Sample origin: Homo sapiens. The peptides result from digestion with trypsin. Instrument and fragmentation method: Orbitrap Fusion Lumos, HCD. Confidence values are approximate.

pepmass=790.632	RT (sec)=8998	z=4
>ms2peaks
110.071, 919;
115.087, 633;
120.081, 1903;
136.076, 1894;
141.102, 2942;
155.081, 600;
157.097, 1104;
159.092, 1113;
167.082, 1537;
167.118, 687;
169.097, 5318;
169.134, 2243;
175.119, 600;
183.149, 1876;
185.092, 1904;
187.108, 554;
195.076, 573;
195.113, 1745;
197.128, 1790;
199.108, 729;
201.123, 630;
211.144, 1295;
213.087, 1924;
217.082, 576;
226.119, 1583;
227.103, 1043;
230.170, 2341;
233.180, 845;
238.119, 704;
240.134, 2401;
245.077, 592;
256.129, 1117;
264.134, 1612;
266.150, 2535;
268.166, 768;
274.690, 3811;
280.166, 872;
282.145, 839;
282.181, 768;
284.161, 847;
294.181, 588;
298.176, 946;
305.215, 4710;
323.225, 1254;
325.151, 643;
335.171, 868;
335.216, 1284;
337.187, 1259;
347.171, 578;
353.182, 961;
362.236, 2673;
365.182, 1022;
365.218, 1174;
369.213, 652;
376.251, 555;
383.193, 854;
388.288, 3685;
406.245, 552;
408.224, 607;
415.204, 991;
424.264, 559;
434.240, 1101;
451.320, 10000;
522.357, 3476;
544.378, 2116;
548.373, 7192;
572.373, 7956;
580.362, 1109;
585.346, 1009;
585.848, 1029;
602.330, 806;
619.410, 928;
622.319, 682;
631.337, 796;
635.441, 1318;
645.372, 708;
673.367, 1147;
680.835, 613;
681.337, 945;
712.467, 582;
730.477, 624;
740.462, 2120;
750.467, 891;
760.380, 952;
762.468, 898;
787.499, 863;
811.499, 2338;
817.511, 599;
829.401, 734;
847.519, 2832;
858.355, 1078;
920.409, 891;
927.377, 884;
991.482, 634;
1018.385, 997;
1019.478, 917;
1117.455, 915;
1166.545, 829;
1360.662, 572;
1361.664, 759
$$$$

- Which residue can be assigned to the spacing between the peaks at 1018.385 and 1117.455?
  For a gap of 99.070, the match is valine (V), with residue mass 99.068.

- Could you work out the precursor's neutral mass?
  It is 3158.499 Da, since (m/z − 1.00728) × 4 gives that value.

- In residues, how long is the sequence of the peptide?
  Length: 23 residues.

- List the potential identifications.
  (+304.21)-AGS(+79.97)EEC(+57.02)VFYTDETASPLAPDLAK(+304.21)
Reliability: 0.99
Also possible: none close

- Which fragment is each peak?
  [(451.320, "y1+"), (522.357, "y2+"), (635.441, "y3+"), (750.467, "y4+"), (847.519, "y5+"), (424.264, "y5++"), (376.251, "b1+"), (858.355, "b5+"), (1018.385, "b6+"), (1117.455, "b7+"), (631.337, "b4-H3PO4+"), (760.380, "b5-H3PO4+"), (920.409, "b6-H3PO4+"), (1019.478, "b7-H3PO4+"), (1166.545, "b8-H3PO4+"), (238.119, "ASP-H2O internal"), (256.129, "ASP internal"), (280.166, "SPL-H2O internal"), (282.181, "PLA internal"), (298.176, "SPL internal"), (369.213, "ASPL internal"), (120.081, "imm. F"), (136.076, "imm. Y"), (305.215, "intact tag")]